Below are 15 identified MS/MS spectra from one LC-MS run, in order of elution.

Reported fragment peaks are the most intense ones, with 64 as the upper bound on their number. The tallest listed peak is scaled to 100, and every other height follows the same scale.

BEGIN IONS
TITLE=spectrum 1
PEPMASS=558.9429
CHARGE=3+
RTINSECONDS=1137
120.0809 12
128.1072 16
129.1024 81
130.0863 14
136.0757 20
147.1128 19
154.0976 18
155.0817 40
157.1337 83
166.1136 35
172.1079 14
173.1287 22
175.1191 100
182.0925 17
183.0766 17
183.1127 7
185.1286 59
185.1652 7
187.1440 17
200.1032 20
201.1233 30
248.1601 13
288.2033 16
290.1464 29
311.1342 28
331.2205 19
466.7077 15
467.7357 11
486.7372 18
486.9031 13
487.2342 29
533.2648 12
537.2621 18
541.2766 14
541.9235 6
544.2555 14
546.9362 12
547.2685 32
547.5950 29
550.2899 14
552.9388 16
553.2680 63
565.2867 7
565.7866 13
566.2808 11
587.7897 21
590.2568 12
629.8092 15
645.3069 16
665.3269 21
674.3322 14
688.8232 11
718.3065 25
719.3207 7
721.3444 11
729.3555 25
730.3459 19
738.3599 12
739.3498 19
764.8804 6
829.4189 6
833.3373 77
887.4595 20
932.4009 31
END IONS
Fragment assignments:
m/z 175.12: y1
m/z 331.22: y2
m/z 166.11: y2(2+)
m/z 467.74: y7(2+)
m/z 674.33: y11(2+)
m/z 738.36: y12(2+)
m/z 200.10: b2
m/z 565.29: y9-18(2+)
m/z 629.81: y10-18(2+)
m/z 665.33: y11-18(2+)
m/z 729.36: y12-18(2+)
m/z 764.88: y13-18(2+)
m/z 182.09: b2-18
m/z 183.08: b2-17
m/z 311.13: b3-17
m/z 172.11: a2
m/z 552.94: precursor-18(3+)
m/z 553.27: precursor-17(3+)
m/z 136.08: imm Y
First choice: QAQAEGRPPMYDRR
Estimated probability: 0.90

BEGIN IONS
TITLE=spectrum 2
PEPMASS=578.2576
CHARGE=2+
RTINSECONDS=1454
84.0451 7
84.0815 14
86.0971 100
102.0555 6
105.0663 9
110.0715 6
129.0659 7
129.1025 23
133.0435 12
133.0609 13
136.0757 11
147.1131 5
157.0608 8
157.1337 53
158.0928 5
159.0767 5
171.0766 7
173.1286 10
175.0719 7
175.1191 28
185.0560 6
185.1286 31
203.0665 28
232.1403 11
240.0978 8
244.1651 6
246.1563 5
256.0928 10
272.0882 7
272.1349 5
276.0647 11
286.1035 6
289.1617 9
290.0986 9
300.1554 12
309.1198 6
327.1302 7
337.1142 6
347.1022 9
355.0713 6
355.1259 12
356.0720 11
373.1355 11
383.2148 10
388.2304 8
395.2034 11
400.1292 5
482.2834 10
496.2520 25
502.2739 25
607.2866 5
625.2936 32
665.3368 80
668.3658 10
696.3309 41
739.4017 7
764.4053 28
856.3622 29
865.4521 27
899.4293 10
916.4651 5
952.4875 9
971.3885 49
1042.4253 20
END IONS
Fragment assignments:
m/z 175.12: y1
m/z 232.14: y2
m/z 395.20: y3
m/z 496.25: y4
m/z 625.29: y5
m/z 696.33: y6
m/z 856.36: y7
m/z 971.39: y8
m/z 1042.43: y9
m/z 185.13: b2
m/z 300.16: b3
m/z 158.09: y1-17
m/z 607.29: y5-18
m/z 157.13: a2
m/z 276.06: internal-DC[Carbamidomethyl]
m/z 347.10: internal-ADC[Carbamidomethyl]
m/z 84.05: imm E-18
m/z 86.10: imm L/I
m/z 102.06: imm E
m/z 133.04: imm C(cam)
m/z 136.08: imm Y
First choice: LADC[Carbamidomethyl]AETYGR
Estimated probability: 0.99
Likely also present: SDSTVYNVNR (2+), giving b2 203.07, y2 289.16, b3 290.10, y3 388.23, y4 502.27, y5 665.34, y6 764.41, y7 865.45, y8 952.49

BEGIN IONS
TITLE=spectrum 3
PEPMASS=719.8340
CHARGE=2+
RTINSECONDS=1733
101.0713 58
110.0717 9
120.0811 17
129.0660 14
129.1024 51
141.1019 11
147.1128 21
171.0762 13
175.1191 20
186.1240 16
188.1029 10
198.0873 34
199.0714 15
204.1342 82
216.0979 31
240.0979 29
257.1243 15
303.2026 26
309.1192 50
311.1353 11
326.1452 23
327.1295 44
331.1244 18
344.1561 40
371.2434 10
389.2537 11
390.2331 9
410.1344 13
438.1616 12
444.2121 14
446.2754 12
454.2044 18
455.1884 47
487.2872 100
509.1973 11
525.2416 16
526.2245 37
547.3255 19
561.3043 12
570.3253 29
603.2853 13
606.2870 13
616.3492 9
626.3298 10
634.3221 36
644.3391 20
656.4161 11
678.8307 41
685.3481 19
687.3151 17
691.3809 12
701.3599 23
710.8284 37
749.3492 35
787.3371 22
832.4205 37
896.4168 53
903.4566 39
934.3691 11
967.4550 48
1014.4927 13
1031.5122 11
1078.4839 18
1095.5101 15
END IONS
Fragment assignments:
m/z 147.11: y1
m/z 204.13: y2
m/z 303.20: y3
m/z 390.23: y4
m/z 487.29: y5
m/z 634.32: y6
m/z 749.35: y7
m/z 896.42: y8
m/z 967.46: y9
m/z 1095.51: y10
m/z 216.10: b2
m/z 344.16: b3
m/z 129.10: y1-18
m/z 186.12: y2-18
m/z 570.33: y6-64
m/z 685.35: y7-64
m/z 832.42: y8-64
m/z 903.46: y9-64
m/z 1031.51: y10-64
m/z 1078.48: y10-17
m/z 603.29: y11-18(2+)
m/z 198.09: b2-18
m/z 199.07: b2-17
m/z 326.15: b3-18
m/z 327.13: b3-17
m/z 454.20: b4-18
m/z 455.19: b4-17
m/z 525.24: b5-18
m/z 526.22: b5-17
m/z 787.34: b7-18
m/z 934.37: b8-18
m/z 101.07: a1
m/z 188.10: a2
m/z 710.83: precursor-18(2+)
m/z 257.12: internal-QQ
m/z 410.13: internal-FDM[Oxidation]
m/z 120.08: imm F
First choice: QSQQAFDM[Oxidation]PSVGK
Estimated probability: 0.99

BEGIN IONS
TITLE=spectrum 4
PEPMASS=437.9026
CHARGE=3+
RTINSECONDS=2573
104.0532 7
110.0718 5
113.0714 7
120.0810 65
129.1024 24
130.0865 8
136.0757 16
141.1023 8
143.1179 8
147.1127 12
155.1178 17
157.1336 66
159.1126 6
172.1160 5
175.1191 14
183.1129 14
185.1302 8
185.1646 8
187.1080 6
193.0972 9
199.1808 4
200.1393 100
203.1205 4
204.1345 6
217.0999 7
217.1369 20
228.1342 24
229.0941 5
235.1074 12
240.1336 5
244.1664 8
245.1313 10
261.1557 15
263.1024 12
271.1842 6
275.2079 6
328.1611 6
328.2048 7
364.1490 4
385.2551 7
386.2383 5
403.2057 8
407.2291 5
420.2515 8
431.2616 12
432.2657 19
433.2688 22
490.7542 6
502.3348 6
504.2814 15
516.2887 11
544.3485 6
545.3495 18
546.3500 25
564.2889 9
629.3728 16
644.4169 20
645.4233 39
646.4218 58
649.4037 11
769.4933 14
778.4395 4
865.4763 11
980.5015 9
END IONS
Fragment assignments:
m/z 147.11: y1
m/z 275.21: y2
m/z 502.33: y4
m/z 649.40: y5
m/z 778.44: y6
m/z 865.48: y7
m/z 980.50: y8
m/z 490.75: y8(2+)
m/z 564.29: y9(2+)
m/z 185.13: b2
m/z 129.10: y1-18
m/z 130.09: y1-17
m/z 385.26: y3-18
m/z 386.24: y3-17
m/z 157.13: a2
m/z 364.15: internal-SEF
m/z 120.08: imm F
First choice: AIFDSEFVQKK
Estimated probability: 0.99

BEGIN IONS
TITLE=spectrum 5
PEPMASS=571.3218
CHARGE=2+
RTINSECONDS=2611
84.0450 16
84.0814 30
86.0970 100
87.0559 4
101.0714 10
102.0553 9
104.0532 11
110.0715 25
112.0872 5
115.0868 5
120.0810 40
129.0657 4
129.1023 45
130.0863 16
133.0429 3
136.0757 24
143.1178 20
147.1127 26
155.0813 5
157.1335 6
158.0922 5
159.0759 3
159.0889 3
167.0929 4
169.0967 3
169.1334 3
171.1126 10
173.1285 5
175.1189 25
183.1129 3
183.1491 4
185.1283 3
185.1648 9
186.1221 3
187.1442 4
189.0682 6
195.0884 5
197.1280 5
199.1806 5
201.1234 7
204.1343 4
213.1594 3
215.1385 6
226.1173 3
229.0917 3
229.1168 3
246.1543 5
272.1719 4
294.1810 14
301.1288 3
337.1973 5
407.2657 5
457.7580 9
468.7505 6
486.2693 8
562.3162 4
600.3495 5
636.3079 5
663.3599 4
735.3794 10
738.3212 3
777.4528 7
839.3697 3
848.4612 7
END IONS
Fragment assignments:
m/z 147.11: y1
m/z 294.18: y2
m/z 407.27: y3
m/z 777.45: y7
m/z 457.76: y8(2+)
m/z 486.27: y9(2+)
m/z 171.11: b2
m/z 636.31: b7
m/z 735.38: b8
m/z 848.46: b9
m/z 129.10: y1-18
m/z 130.09: y1-17
m/z 143.12: a2
m/z 562.32: precursor-18(2+)
m/z 167.09: internal-GH-28
m/z 185.16: internal-VL-28
m/z 195.09: internal-GH
m/z 213.16: internal-VL
m/z 84.08: imm K-17
m/z 86.10: imm L/I
m/z 110.07: imm H
m/z 120.08: imm F
First choice: GLGHGDVVLFK
Estimated probability: 0.99

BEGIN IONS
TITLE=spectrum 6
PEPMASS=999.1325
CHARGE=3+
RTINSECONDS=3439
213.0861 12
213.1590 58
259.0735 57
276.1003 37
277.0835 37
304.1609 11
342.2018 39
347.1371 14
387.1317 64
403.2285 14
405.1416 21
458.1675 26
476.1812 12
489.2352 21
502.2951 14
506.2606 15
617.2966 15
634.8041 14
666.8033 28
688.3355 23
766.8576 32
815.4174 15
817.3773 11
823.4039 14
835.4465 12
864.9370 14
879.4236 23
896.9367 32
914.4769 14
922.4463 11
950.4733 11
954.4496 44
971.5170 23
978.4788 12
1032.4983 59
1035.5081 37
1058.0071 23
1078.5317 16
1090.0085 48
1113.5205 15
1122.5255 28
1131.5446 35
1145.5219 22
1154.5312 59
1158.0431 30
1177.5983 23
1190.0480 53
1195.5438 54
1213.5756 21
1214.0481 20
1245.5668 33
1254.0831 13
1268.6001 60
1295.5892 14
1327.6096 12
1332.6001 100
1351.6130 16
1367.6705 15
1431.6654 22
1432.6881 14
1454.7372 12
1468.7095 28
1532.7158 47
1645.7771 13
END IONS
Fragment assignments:
m/z 304.16: y2
m/z 403.23: y3
m/z 502.30: y4
m/z 879.42: y7
m/z 978.48: y8
m/z 1035.51: y9
m/z 1195.54: y10
m/z 1332.60: y11
m/z 666.80: y11(2+)
m/z 1431.67: y12
m/z 1532.72: y13
m/z 766.86: y13(2+)
m/z 823.40: y14(2+)
m/z 896.94: y15(2+)
m/z 954.45: y16(2+)
m/z 1032.50: y18(2+)
m/z 1090.01: y19(2+)
m/z 1154.53: y20(2+)
m/z 1190.05: y21(2+)
m/z 1254.08: y22(2+)
m/z 1327.61: y23(2+)
m/z 213.16: b2
m/z 342.20: b3
m/z 489.24: b4
m/z 617.30: b5
m/z 688.34: b6
m/z 817.38: b7
m/z 971.52: y9-64
m/z 1131.54: y10-64
m/z 1268.60: y11-64
m/z 634.80: y11-64(2+)
m/z 1367.67: y12-64
m/z 1468.71: y13-64
m/z 864.94: y15-64(2+)
m/z 922.45: y16-64(2+)
m/z 1058.01: y19-64(2+)
m/z 1122.53: y20-64(2+)
m/z 1145.52: y20-18(2+)
m/z 1158.04: y21-64(2+)
m/z 1245.57: y22-17(2+)
m/z 1295.59: y23-64(2+)
m/z 259.07: internal-EM[Oxidation]-18
m/z 276.10: internal-M[Oxidation]Q
m/z 277.08: internal-EM[Oxidation]
m/z 347.14: internal-M[Oxidation]QA
m/z 387.13: internal-EM[Oxidation]Q-18
m/z 405.14: internal-EM[Oxidation]Q
m/z 476.18: internal-EM[Oxidation]QA
First choice: VIEM[Oxidation]QAEDGVDFITVHC[Carbamidomethyl]GVTM[Oxidation]EVVER
Estimated probability: 0.99

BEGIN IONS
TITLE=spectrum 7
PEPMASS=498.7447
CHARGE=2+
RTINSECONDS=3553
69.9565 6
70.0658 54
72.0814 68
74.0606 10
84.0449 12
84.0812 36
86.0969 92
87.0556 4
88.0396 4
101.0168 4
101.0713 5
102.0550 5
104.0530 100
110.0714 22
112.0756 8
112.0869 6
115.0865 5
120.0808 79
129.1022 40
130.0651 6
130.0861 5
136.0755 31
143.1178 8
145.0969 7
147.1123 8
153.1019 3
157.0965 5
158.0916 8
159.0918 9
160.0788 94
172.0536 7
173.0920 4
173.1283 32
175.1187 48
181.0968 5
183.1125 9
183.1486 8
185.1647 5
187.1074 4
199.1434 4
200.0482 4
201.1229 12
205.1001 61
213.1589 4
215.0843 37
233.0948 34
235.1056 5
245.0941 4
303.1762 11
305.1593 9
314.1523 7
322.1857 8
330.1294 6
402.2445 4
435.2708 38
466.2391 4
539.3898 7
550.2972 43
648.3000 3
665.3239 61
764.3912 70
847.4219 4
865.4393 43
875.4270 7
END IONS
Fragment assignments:
m/z 175.12: y1
m/z 322.19: y2
m/z 435.27: y3
m/z 550.30: y4
m/z 665.32: y5
m/z 764.39: y6
m/z 865.44: y7
m/z 233.09: b2
m/z 158.09: y1-17
m/z 305.16: y2-17
m/z 648.30: y5-17
m/z 847.42: y7-18
m/z 215.08: b2-18
m/z 314.15: b3-18
m/z 205.10: a2
m/z 173.13: internal-TV-28
m/z 183.11: internal-TV-18
m/z 201.12: internal-TV
m/z 330.13: internal-VDD
m/z 72.08: imm V
m/z 74.06: imm T
m/z 86.10: imm L/I
m/z 88.04: imm D
m/z 104.05: imm M
m/z 112.09: imm R-17
m/z 120.08: imm F
First choice: MTVDDLFR
Estimated probability: 0.99

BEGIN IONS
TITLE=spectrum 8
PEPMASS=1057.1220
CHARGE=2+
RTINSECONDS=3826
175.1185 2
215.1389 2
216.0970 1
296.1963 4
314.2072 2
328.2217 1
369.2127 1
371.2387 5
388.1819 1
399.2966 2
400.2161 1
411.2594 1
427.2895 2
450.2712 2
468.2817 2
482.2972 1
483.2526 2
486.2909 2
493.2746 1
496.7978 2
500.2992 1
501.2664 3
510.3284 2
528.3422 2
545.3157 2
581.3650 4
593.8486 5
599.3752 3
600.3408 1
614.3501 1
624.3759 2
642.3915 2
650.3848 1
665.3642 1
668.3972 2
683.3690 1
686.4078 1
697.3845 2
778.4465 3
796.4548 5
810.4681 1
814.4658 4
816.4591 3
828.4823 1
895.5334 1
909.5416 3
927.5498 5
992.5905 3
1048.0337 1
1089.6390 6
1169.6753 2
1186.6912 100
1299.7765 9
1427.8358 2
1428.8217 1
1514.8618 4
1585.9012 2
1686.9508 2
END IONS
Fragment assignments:
m/z 175.12: y1
m/z 371.24: y3
m/z 642.39: y6
m/z 895.53: y9
m/z 992.59: y10
m/z 496.80: y10(2+)
m/z 1089.64: y11
m/z 1186.69: y12
m/z 593.85: y12(2+)
m/z 1299.78: y13
m/z 650.38: y13(2+)
m/z 1427.84: y14
m/z 1514.86: y15
m/z 1585.90: y16
m/z 1686.95: y17
m/z 314.21: b3
m/z 427.29: b4
m/z 528.34: b5
m/z 599.38: b6
m/z 686.41: b7
m/z 814.47: b8
m/z 927.55: b9
m/z 624.38: y6-18
m/z 1169.68: y12-17
m/z 296.20: b3-18
m/z 510.33: b5-18
m/z 581.37: b6-18
m/z 668.40: b7-18
m/z 796.45: b8-18
m/z 909.54: b9-18
m/z 399.30: a4
m/z 215.14: internal-TL
m/z 216.10: internal-SQ
m/z 328.22: internal-TLI
m/z 369.21: internal-TAVP
m/z 388.18: internal-TASQ
m/z 400.22: internal-ASQL
First choice: VTLITASQLPPPPGVTAVPVR
Estimated probability: 0.99

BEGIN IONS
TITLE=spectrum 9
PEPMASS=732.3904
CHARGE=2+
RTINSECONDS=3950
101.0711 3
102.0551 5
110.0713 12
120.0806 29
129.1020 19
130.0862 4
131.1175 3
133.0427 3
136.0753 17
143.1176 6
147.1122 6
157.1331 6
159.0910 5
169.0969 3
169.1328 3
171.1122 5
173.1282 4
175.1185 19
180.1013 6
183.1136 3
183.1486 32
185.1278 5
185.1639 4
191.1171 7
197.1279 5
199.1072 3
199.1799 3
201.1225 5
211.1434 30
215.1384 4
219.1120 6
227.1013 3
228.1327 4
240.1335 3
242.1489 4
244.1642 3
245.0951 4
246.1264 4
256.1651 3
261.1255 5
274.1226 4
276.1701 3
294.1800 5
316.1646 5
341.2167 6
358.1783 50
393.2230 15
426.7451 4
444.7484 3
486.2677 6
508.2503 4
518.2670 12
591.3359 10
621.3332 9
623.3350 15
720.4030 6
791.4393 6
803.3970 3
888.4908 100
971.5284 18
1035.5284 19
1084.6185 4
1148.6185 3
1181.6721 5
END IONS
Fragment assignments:
m/z 175.12: y1
m/z 393.22: y3
m/z 508.25: y4
m/z 621.33: y5
m/z 720.40: y6
m/z 791.44: y7
m/z 888.49: y8
m/z 444.75: y8(2+)
m/z 1035.53: y9
m/z 518.27: y9(2+)
m/z 1148.62: y10
m/z 623.34: y11(2+)
m/z 219.11: b2
m/z 316.16: b3
m/z 971.53: y9-64
m/z 486.27: y9-64(2+)
m/z 1084.62: y10-64
m/z 1181.67: y11-64
m/z 591.34: y11-64(2+)
m/z 191.12: a2
m/z 143.12: internal-AV-28
m/z 169.10: internal-AP
m/z 171.11: internal-AV
m/z 183.15: internal-PI-28
m/z 211.14: internal-PI
m/z 245.10: internal-M[Oxidation]P
m/z 261.13: internal-IM[Oxidation]
m/z 358.18: internal-PIM[Oxidation]
m/z 120.08: imm F
First choice: FAPIM[Oxidation]PAVIDFAR
Estimated probability: 0.99

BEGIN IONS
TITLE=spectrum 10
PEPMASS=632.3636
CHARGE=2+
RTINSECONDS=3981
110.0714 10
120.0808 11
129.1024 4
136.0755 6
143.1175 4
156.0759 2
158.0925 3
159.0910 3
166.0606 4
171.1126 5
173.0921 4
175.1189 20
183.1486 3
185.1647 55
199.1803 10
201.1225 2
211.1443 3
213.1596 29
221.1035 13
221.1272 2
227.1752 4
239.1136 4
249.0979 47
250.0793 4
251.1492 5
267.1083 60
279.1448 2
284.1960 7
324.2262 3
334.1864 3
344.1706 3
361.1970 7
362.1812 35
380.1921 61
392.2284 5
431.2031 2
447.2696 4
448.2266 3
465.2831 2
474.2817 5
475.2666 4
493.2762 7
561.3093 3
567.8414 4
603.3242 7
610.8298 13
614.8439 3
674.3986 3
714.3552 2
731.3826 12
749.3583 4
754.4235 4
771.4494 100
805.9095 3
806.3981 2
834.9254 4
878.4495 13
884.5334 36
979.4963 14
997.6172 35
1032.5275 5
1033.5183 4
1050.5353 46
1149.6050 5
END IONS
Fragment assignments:
m/z 175.12: y1
m/z 361.20: y2
m/z 448.23: y3
m/z 561.31: y4
m/z 674.40: y5
m/z 771.45: y6
m/z 884.53: y7
m/z 997.62: y8
m/z 567.84: y9(2+)
m/z 267.11: b2
m/z 380.19: b3
m/z 493.28: b4
m/z 158.09: y1-17
m/z 344.17: y2-17
m/z 431.20: y3-17
m/z 754.42: y6-17
m/z 249.10: b2-18
m/z 362.18: b3-18
m/z 475.27: b4-18
m/z 239.11: a2
m/z 465.28: a4
m/z 183.15: internal-LP-28
m/z 199.18: internal-LL-28
m/z 201.12: internal-LS
m/z 211.14: internal-LP
m/z 227.18: internal-LL
m/z 251.15: internal-HL
m/z 324.23: internal-LLP
m/z 110.07: imm H
m/z 159.09: imm W
First choice: EHLLPLLSWR
Estimated probability: 0.99
Likely also present: IVATFQELWR (2+), giving b2 213.16, b3 284.20, y3 474.28, y4 603.32, y5 731.38, y6 878.45, y7 979.50, y8 1050.54, y9 1149.61

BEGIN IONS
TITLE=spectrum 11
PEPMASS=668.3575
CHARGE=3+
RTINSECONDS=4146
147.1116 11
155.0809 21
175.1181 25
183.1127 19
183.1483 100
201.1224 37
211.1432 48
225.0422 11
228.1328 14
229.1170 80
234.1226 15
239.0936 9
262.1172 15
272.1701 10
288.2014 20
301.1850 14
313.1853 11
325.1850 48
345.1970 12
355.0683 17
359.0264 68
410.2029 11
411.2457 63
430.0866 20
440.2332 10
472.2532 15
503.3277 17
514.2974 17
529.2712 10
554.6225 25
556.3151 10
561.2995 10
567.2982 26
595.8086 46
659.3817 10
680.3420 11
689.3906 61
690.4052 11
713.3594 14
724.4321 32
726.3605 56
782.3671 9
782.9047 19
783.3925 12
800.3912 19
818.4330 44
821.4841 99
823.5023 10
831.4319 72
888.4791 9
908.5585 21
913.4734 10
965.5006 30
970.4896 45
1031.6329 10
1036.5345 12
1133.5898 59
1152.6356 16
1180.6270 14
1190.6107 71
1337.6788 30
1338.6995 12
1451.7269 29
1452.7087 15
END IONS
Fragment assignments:
m/z 147.11: y1
m/z 503.33: y4
m/z 689.39: y6
m/z 345.20: y6(2+)
m/z 818.43: y7
m/z 965.50: y8
m/z 1036.53: y9
m/z 1133.59: y10
m/z 567.30: y10(2+)
m/z 1190.61: y11
m/z 595.81: y11(2+)
m/z 1337.68: y12
m/z 1451.73: y13
m/z 726.36: y13(2+)
m/z 782.90: y14(2+)
m/z 831.43: y15(2+)
m/z 554.62: y15(3+)
m/z 229.12: b2
m/z 201.12: a2
m/z 155.08: internal-GP
m/z 183.15: internal-LP-28
m/z 211.14: internal-LP
m/z 228.13: internal-IN
m/z 234.12: internal-NF-28
m/z 262.12: internal-NF
m/z 325.19: internal-PIN
m/z 472.25: internal-PINF
m/z 529.27: internal-PINFG
First choice: LDLPINFGPAFEGESIRK
Estimated probability: 0.99

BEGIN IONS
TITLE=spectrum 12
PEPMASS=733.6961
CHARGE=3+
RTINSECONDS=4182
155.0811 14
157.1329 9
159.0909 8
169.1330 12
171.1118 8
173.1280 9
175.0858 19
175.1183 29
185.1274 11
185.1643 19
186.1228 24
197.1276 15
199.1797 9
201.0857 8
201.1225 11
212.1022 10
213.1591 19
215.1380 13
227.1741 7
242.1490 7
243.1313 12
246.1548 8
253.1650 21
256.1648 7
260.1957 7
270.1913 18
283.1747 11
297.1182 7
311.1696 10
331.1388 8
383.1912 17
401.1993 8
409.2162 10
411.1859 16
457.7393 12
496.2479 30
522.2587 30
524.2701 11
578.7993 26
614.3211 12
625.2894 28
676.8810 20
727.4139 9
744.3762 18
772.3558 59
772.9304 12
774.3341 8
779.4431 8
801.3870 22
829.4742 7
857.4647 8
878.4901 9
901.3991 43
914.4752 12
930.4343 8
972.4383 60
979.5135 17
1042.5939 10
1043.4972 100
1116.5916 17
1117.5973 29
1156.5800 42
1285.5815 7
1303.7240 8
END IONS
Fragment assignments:
m/z 175.12: y1
m/z 246.15: y2
m/z 409.22: y3
m/z 496.25: y4
m/z 625.29: y5
m/z 772.36: y6
m/z 901.40: y7
m/z 972.44: y8
m/z 1285.58: y11
m/z 270.19: b2
m/z 801.39: b7
m/z 401.20: b7(2+)
m/z 914.48: b8
m/z 457.74: b8(2+)
m/z 1043.50: b9
m/z 522.26: b9(2+)
m/z 1156.58: b10
m/z 578.80: b10(2+)
m/z 614.32: b11(2+)
m/z 253.17: b2-17
m/z 979.51: b9-64
m/z 155.08: internal-PG
m/z 157.13: internal-IA-28
m/z 185.13: internal-IA
m/z 201.09: internal-AE
m/z 215.14: internal-EL-28
m/z 243.13: internal-EL
m/z 256.16: internal-IAA
First choice: IRPGM[Oxidation]TELEIAAEFESYAR
Estimated probability: 0.99

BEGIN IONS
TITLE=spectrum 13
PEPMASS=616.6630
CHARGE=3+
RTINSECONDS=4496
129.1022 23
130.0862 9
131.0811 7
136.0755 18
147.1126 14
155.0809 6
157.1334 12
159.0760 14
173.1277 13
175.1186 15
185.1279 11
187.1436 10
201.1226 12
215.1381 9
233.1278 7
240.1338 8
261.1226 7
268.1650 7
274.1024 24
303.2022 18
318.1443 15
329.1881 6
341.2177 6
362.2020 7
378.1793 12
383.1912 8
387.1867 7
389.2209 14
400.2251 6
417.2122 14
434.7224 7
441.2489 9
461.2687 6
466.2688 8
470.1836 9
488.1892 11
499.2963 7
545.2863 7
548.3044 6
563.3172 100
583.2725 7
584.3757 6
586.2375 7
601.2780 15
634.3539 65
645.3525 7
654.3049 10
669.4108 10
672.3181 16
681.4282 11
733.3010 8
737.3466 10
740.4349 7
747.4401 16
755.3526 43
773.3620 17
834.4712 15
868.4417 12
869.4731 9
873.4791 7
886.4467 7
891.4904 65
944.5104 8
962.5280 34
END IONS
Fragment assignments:
m/z 147.11: y1
m/z 303.20: y3
m/z 466.27: y4
m/z 563.32: y5
m/z 634.35: y6
m/z 747.44: y7
m/z 834.47: y8
m/z 891.49: y9
m/z 962.53: y10
m/z 159.08: b2
m/z 274.10: b3
m/z 601.28: b6
m/z 672.32: b7
m/z 773.36: b8
m/z 886.45: b9
m/z 129.10: y1-18
m/z 130.09: y1-17
m/z 873.48: y9-18
m/z 944.51: y10-18
m/z 470.18: b5-18
m/z 583.27: b6-18
m/z 654.30: b7-18
m/z 755.35: b8-18
m/z 868.44: b9-18
m/z 131.08: a2
m/z 157.13: internal-LA-28
m/z 173.13: internal-SL-28
m/z 185.13: internal-LA
m/z 187.14: internal-TL-28
m/z 201.12: internal-SL
m/z 215.14: internal-TL
m/z 233.13: internal-PY-28
m/z 261.12: internal-PY
m/z 318.14: internal-PYG
m/z 417.21: internal-PYGV
m/z 136.08: imm Y
First choice: TGDVDLATLAGSLAPYGVK
Estimated probability: 0.99

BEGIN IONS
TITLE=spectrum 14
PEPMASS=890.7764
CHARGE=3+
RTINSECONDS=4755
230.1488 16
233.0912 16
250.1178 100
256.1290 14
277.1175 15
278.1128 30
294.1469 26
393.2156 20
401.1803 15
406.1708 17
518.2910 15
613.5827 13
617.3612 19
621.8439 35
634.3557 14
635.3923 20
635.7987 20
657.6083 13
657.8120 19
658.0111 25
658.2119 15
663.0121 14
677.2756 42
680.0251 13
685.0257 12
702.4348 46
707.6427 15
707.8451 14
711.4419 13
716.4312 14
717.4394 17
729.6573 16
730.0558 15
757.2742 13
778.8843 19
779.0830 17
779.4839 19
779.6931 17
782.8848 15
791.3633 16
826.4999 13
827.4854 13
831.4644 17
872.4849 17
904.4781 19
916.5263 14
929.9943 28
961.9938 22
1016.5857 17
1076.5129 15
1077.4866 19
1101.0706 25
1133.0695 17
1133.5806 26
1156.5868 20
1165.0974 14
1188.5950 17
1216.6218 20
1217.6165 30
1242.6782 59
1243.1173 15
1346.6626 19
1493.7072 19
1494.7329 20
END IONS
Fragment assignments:
m/z 294.15: y2
m/z 393.22: y3
m/z 634.36: y5
m/z 904.48: y15(2+)
m/z 961.99: y16(2+)
m/z 1133.07: y19(2+)
m/z 278.11: b2
m/z 406.17: b3
m/z 230.15: y2-64
m/z 277.12: y2-17
m/z 872.48: y15-64(2+)
m/z 929.99: y16-64(2+)
m/z 1101.07: y19-64(2+)
m/z 1188.60: y20-17(2+)
m/z 250.12: a2
m/z 1133.58: y19(2+) isotope
First choice: NYQDNLDYLEAGERELILQVM[Oxidation]K
Estimated probability: 0.90

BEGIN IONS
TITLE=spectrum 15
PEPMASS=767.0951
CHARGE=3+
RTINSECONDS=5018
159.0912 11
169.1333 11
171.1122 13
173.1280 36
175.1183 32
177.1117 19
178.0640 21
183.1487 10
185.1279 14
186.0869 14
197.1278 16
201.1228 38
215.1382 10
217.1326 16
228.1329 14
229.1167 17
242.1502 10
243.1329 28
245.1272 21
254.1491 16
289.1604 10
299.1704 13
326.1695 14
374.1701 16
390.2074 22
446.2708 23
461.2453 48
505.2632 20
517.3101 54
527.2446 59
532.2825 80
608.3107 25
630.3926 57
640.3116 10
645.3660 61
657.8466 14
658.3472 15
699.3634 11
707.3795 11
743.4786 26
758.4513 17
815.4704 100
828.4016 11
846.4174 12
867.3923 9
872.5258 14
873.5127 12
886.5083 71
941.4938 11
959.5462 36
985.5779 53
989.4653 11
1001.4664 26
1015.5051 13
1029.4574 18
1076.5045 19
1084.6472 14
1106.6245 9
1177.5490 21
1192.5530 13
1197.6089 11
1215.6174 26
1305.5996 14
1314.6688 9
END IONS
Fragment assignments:
m/z 175.12: y1
m/z 289.16: y2
m/z 390.21: y3
m/z 461.25: y4
m/z 532.28: y5
m/z 645.37: y6
m/z 758.45: y7
m/z 815.47: y8
m/z 886.51: y9
m/z 985.58: y10
m/z 1084.65: y11
m/z 1106.62: y23(2+)
m/z 201.12: b2
m/z 846.42: b9
m/z 1215.62: b13
m/z 699.36: b8-18
m/z 828.40: b9-18
m/z 941.49: b10-18
m/z 1197.61: b13-18
m/z 173.13: a2
m/z 171.11: internal-IG
m/z 185.13: internal-LA
m/z 186.09: internal-GQ
m/z 215.14: internal-LE-28
m/z 228.13: internal-VAG
m/z 242.15: internal-AGL
m/z 243.13: internal-LE
m/z 299.17: internal-IGQ
First choice: SIGTASSLEIGQAVVAGLLAATNR
Estimated probability: 0.99

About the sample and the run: Organism: Moorella thermoacetica ATCC 39073. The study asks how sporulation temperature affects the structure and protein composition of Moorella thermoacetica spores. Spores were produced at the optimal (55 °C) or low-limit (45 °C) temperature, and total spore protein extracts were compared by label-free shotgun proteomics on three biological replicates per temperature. Protein digestion was performed with trypsin. Instrument: Exactive Plus (fragmentation by HCD).